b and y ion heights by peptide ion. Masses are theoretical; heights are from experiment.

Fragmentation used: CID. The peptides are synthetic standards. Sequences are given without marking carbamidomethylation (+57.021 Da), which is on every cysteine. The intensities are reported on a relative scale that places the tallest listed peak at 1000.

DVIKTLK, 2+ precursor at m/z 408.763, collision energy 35
602.42, 1000 y5; 351.25, 313 y6^2; 489.34, 264 y4; 215.10, 234 b2; 361.24, 104 y3; 670.41, 75 b6
301.72, 74 y5^2; 147.11, 62 y1; 456.28, 33 b4; 328.19, 30 b3; 557.33, 23 b5; 260.20, 20 y2
701.49, 3 y6; 245.17, 2 y4^2; 335.71, 1 b6^2

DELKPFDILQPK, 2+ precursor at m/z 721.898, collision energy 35
957.54, 1000 y8; 958.49, 531 b8; 713.42, 134 y6; 1199.63, 123 b10; 599.86, 118 y10^2; 598.39, 114 y5
543.32, 113 y9^2; 245.08, 86 b2; 664.38, 79 y11^2; 845.40, 77 b7; 600.32, 70 b10^2; 244.17, 66 y2
1085.64, 47 y9; 358.16, 44 b3; 1071.57, 29 b9; 860.49, 24 y7; 479.27, 19 y8^2; 485.31, 17 y4
583.31, 16 b5; 372.22, 14 y3; 479.75, 12 b8^2; 486.26, 12 b4; 1198.72, 9 y10; 730.38, 5 b6
357.21, 2 y6^2; 423.21, 2 b7^2; 536.29, 1 b9^2; 648.85, 1 b11^2; 1296.68, 1 b11; 365.69, 1 b6^2

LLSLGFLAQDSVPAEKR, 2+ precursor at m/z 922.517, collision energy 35
600.35, 1000 y5; 786.45, 544 y7; 901.47, 502 y8; 1100.57, 499 y10; 809.43, 446 y15^2; 1029.53, 303 y9
1213.65, 231 y11; 1058.59, 202 b10; 709.38, 195 y13^2; 699.41, 168 y6; 1417.74, 151 y13; 765.92, 143 y14^2
303.21, 105 y2; 815.50, 95 b8; 744.47, 81 b7; 680.86, 75 y12^2; 865.98, 74 y16^2; 1244.69, 73 b12
1360.72, 69 y12; 631.38, 64 b6; 835.46, 56 b16^2; 484.31, 46 b5; 1669.92, 45 b16; 943.56, 43 b9
1145.62, 37 b11; 550.79, 25 y10^2; 503.29, 23 y4; 607.33, 23 y11^2; 432.26, 21 y3; 1541.82, 20 b15
515.27, 19 y9^2; 314.21, 18 b3; 1617.86, 17 y15; 1341.74, 14 b13; 427.29, 13 b4; 1412.78, 11 b14
451.24, 8 y8^2; 1530.83, 3 y14

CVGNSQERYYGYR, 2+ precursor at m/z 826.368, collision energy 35
721.33, 1000 y5; 877.43, 682 y6; 1477.62, 600 b12; 558.27, 487 y4; 1257.53, 410 b10; 931.41, 394 b8
395.20, 293 y3; 611.29, 285 y9^2; 1314.55, 275 b11; 696.82, 268 y11^2; 1094.47, 241 b9; 746.35, 199 y12^2
439.22, 156 y6^2; 775.30, 130 b7; 668.31, 114 y10^2; 317.13, 104 b3; 431.17, 92 b4; 567.77, 87 y8^2
260.11, 84 b2; 338.18, 72 y2; 1006.47, 52 y7; 739.31, 50 b12^2; 629.27, 44 b10^2; 518.20, 43 b5
503.74, 42 y7^2; 547.74, 31 b9^2; 1221.56, 29 y9; 1392.63, 28 y11; 646.26, 24 b6; 657.78, 24 b11^2
466.21, 23 b8^2; 1134.53, 20 y8; 1335.61, 5 y10

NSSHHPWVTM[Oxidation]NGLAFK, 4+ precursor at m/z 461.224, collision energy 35
478.30, 1000 y4; 365.22, 511 y3; 455.53, 378 b12^3; 682.79, 290 b12^2; 436.52, 270 b11^3; 493.23, 250 b13^3
597.26, 98 b10^2; 398.51, 76 b10^3; 398.70, 76 y7^2; 239.65, 67 y4^2; 294.18, 58 y2; 426.17, 56 b4
523.74, 55 b9^2; 649.37, 53 y6; 535.32, 52 y5; 576.62, 47 y15^3; 516.91, 40 b14^3; 565.93, 31 b15^3
473.22, 28 b8^2; 147.11, 21 y1; 325.19, 16 y6^2; 423.69, 16 b7^2; 183.11, 15 y3^2; 774.85, 13 b14^2
202.08, 13 b2; 654.28, 11 b11^2; 289.11, 10 b3; 739.34, 8 b13^2; 268.17, 7 y5^2; 349.50, 6 b9^3
640.33, 3 y11^2; 282.12, 2 b5^2; 777.39, 2 y13^2; 708.86, 2 y12^2; 945.43, 2 b8; 846.36, 2 b7
660.28, 2 b6; 188.42, 1 b5^3; 1046.48, 1 b9; 864.42, 1 y15^2; 820.90, 1 y14^2; 996.52, 1 y9
848.39, 1 b15^2; 796.40, 1 y7; 1193.52, 1 b10

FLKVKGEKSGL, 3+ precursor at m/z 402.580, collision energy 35
473.29, 1000 y9^2; 529.83, 410 y10^2; 590.31, 177 y6; 261.16, 80 b2; 308.71, 68 b5^2; 537.82, 62 b10^2
359.71, 48 y7^2; 488.32, 46 b4; 465.79, 38 b8^2; 817.48, 34 y8; 718.41, 26 y7; 295.66, 25 y6^2
409.24, 24 y8^2; 616.42, 22 b5; 337.22, 20 b6^2; 389.25, 16 b3; 533.29, 13 y5; 509.31, 13 b9^2
132.10, 12 y1; 276.16, 9 y3; 673.44, 9 b6; 189.12, 8 y2; 802.48, 4 b7; 267.15, 2 y5^2
945.57, 1 y9; 404.25, 1 y4; 930.58, 1 b8; 401.74, 1 b7^2

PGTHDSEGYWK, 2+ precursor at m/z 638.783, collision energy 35
769.35, 1000 y6; 553.28, 975 y4; 884.38, 769 y7; 508.22, 651 b5; 944.37, 606 b9; 561.75, 527 y9^2
590.26, 508 y10^2; 1130.45, 485 b10; 511.22, 432 y8^2; 1021.44, 280 y8; 333.19, 244 y2; 724.29, 200 b7
595.25, 198 b6; 565.73, 152 b10^2; 393.19, 136 b4; 1122.49, 135 y9; 1179.51, 93 y10; 256.13, 81 b3
298.13, 80 b6^2; 682.32, 79 y5; 781.31, 74 b8; 496.26, 65 y3; 472.69, 60 b9^2; 362.65, 24 b7^2

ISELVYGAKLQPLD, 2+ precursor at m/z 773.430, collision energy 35
1202.68, 1000 b11; 1004.54, 507 y9; 344.18, 467 y3; 841.48, 328 y8; 713.42, 170 y6; 706.91, 157 b13^2
833.44, 119 b8; 542.32, 115 b5; 705.38, 103 b6; 650.37, 94 b12^2; 1074.62, 91 b10; 1103.61, 87 y10
784.46, 56 y7; 330.17, 51 b3; 961.54, 46 b9; 443.25, 39 b4; 472.24, 34 y4; 585.32, 23 y5
601.84, 20 b11^2; 762.40, 19 b7; 1216.69, 16 y11; 673.37, 14 y12^2; 247.13, 12 y2; 716.89, 8 y13^2
537.81, 3 b10^2; 552.31, 3 y10^2; 608.85, 3 y11^2; 1299.73, 3 b12; 481.27, 3 b9^2; 1345.74, 2 y12
421.24, 2 y8^2; 502.77, 1 y9^2; 1432.77, 1 y13; 1412.81, 1 b13

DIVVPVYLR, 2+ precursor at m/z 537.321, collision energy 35
647.39, 1000 y5; 427.26, 604 b4; 845.52, 412 y7; 328.19, 397 b3; 746.46, 328 y6; 229.12, 221 b2
324.20, 81 y5^2; 423.27, 51 y7^2; 373.73, 22 y6^2; 524.31, 11 b5; 451.27, 9 y3; 899.52, 8 b8
288.20, 6 y2; 623.38, 6 b6; 550.33, 4 y4; 175.12, 1 y1; 479.81, 1 y8^2

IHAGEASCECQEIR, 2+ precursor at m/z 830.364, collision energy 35
1409.58, 1000 y12; 773.82, 882 y13^2; 1338.54, 527 y11; 1081.44, 499 y8; 1152.48, 418 y9; 705.29, 242 y12^2
705.33, 242 y5; 251.15, 202 b2; 994.41, 187 y7; 579.29, 179 b6; 322.19, 163 b3; 666.32, 138 b7
1485.61, 115 b13; 1372.53, 100 b12; 508.25, 99 b5; 1281.52, 95 y10; 955.39, 87 b9; 1243.48, 84 b11
288.20, 67 y2; 641.26, 47 y10^2; 545.30, 38 y4; 379.21, 38 b4; 417.25, 37 y3; 1115.42, 28 b10
622.25, 27 b11^2; 669.77, 24 y11^2; 686.77, 23 b12^2; 558.22, 22 b10^2; 834.38, 21 y6; 541.22, 14 y8^2
1546.64, 3 y13

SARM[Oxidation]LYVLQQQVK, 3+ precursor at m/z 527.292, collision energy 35
717.38, 1000 b12^2; 630.36, 576 y5; 419.22, 536 b7^2; 475.76, 435 b8^2; 743.44, 388 y6; 462.21, 319 b4
738.36, 315 b6; 372.22, 312 y6^2; 502.30, 309 y4; 837.43, 255 b7; 369.68, 213 b6^2; 603.82, 158 b10^2
539.79, 156 b9^2; 667.85, 142 b11^2; 421.76, 140 y7^2; 842.51, 132 y7; 503.29, 132 y8^2; 315.18, 80 b3
315.68, 80 y5^2; 374.24, 59 y3; 575.30, 47 b5; 950.51, 47 b8; 246.18, 39 y2; 288.15, 29 b5^2
158.09, 14 b3^2; 159.08, 11 b2; 559.83, 8 y9^2; 711.40, 7 y11^2; 1005.57, 7 y8; 633.35, 3 y10^2
1078.57, 2 b9; 1206.63, 1 b10

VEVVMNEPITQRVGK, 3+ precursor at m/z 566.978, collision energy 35
735.91, 1000 y13^2; 686.37, 336 y12^2; 229.12, 141 b2; 636.84, 107 y11^2; 800.43, 104 y14^2; 328.19, 56 b3
449.78, 29 y8^2; 558.30, 27 b5; 427.26, 22 b4; 801.38, 16 b7; 801.49, 16 y7; 230.16, 13 y4^2
514.30, 11 y9^2; 688.41, 9 y6; 459.30, 7 y4; 898.43, 5 b8; 898.55, 5 y8; 672.34, 4 b6
571.32, 3 y10^2; 776.91, 3 b14^2; 401.25, 3 y7^2; 344.71, 2 y6^2; 587.36, 2 y5; 698.87, 2 b12^2
748.40, 1 b13^2; 294.18, 1 y5^2; 204.13, 1 y2; 303.20, 1 y3; 1112.57, 1 b10; 1027.59, 1 y9

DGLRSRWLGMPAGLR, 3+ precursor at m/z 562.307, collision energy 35
513.31, 1000 y5; 699.36, 750 b13^2; 755.90, 736 b14^2; 701.38, 445 y7; 622.34, 211 y11^2; 257.16, 186 y5^2
700.39, 160 y12^2; 416.26, 150 y4; 756.93, 140 y13^2; 343.19, 139 b6^2; 529.27, 136 b5; 286.14, 127 b3
1000.54, 126 y9; 586.80, 114 b10^2; 175.12, 113 y1; 685.37, 112 b6; 644.35, 98 y6; 814.46, 87 y8
670.85, 84 b12^2; 492.77, 75 b8^2; 521.28, 73 b9^2; 288.20, 67 y2; 345.22, 55 y3; 442.24, 54 b4
436.23, 35 b7^2; 1156.64, 31 y10; 635.33, 30 b11^2; 1041.56, 27 b9; 322.68, 19 y6^2; 785.44, 9 y14^2
871.45, 8 b7; 173.06, 7 b2; 173.12, 7 y3^2; 265.14, 6 b5^2; 351.19, 4 y7^2; 984.54, 2 b8
1397.71, 2 b13; 1172.60, 1 b10